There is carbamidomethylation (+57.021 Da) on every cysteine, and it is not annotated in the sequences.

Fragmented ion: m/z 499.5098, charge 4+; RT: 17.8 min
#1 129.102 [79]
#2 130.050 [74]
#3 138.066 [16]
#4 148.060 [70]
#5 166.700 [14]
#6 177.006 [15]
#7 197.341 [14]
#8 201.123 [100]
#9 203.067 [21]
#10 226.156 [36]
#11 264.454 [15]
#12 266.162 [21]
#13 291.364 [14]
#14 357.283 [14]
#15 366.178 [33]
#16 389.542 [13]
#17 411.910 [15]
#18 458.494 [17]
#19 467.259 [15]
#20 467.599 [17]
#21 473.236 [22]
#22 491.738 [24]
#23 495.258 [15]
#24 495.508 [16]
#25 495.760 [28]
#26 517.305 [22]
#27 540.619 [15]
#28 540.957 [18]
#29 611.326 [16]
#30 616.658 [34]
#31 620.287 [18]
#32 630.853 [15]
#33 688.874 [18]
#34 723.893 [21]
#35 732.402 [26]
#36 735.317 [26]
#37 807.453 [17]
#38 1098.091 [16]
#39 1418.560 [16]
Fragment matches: 148.060 [y_1 +E], 620.287 [y_6], 735.317 [y_7 +D], 366.178 [b_3 +DLH], 807.453 [b_7], 630.853 [b_11²⁺], 723.893 [b_13²⁺ +DA], 616.658 [b_17³⁺], 130.050 [y_1-H2O], 201.123 [a_2], 495.258 [prec-NH3⁴⁺], 203.067 [int. SD], 226.156 [int. PK], 266.162 [int. HK], 495.508 [prec-NH3⁴⁺+i], 495.760 [prec-NH3⁴⁺+2i]
Best hit: DLHKGKQPKEVDAKASDE
Assignment confidence: 0.90
Modified residues: none
Molecular formula: C84H139N25O31
Mass error: +1.6 ppm
Bond coverage: 6 of 17
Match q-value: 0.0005
Protein's organism: Trichoplusia ni

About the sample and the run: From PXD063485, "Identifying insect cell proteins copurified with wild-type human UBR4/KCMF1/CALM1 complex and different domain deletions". The origin of the sample is Trichoplusia ni. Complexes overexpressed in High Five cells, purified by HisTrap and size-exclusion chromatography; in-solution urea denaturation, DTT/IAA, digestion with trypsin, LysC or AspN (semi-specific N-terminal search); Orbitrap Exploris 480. Proteolytic enzyme: Asp-N. These are HCD spectra acquired on Orbitrap Exploris 480.